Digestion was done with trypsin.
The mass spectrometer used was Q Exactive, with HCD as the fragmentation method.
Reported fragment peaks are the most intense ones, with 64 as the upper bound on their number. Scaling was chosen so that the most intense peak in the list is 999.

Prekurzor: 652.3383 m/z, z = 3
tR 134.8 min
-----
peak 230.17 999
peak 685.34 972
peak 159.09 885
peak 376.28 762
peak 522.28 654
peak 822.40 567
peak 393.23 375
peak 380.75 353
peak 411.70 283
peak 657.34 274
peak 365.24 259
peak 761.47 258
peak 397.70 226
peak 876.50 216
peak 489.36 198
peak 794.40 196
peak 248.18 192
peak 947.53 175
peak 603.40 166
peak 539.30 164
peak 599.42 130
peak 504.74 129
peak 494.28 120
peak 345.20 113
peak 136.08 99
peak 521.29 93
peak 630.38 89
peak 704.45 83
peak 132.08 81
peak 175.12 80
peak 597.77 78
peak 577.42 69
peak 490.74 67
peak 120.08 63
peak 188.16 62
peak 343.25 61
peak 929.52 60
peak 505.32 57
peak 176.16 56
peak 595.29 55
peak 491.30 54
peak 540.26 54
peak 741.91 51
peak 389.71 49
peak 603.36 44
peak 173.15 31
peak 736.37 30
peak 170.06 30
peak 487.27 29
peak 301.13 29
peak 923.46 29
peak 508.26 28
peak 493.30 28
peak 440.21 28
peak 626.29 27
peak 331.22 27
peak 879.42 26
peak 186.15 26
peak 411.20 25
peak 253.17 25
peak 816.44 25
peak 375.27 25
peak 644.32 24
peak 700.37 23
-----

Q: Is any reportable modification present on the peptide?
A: Yes. What should be reported: a TMT 6/10/11-plex tag on the N-terminus and a TMT 6/10/11-plex tag on K12.

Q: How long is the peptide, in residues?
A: Length: 12 residues.

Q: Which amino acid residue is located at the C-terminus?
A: K, lysine.

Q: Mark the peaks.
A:
136.08,Y immonium
159.09,W immonium
230.17,tag ion
301.13,int YH
365.24,a(1)
376.28,y(1)
393.23,b(1)
411.70,b(4)^2
489.36,y(2)
494.28,a(2)
504.74,b(5)^2
522.28,b(2)
540.26,b(6)^2
597.77,b(7)^2
603.40,y(3)
626.29,b(8)^2
657.34,a(3)
685.34,b(3)
704.45,y(4)
761.47,y(5)
794.40,a(4)
822.40,b(4)
876.50,y(6)
929.52,y(7)-H2O
947.53,y(7)

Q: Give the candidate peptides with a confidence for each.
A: (+229.16)-YEYHWADGTNIK(+229.16) (confidence 0.99)